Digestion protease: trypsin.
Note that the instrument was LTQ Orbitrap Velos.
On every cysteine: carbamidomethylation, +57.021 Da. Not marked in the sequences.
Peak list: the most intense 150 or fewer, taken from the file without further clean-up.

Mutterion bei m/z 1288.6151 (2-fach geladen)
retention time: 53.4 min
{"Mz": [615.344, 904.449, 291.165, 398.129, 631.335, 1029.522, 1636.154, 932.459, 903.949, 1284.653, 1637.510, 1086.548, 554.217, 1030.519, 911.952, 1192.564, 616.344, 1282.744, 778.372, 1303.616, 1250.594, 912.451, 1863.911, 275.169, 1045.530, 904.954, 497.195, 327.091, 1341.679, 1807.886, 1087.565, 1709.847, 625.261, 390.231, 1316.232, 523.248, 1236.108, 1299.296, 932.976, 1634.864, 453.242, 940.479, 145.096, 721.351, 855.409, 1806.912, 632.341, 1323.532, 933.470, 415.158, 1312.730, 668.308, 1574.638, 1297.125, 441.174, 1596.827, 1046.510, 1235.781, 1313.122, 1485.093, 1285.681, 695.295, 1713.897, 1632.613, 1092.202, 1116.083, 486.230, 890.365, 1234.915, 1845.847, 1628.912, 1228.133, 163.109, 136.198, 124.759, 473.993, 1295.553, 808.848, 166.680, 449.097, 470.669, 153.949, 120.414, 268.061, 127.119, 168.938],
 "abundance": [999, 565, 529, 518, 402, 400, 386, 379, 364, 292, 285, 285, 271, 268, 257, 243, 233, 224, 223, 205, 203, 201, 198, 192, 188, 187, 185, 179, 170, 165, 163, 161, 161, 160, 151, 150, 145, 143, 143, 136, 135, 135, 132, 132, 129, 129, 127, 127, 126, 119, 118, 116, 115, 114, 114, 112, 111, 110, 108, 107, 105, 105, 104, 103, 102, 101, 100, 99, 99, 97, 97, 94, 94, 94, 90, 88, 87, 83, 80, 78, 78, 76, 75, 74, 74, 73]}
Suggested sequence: unassigned
Neutral mass: 2575.216 Da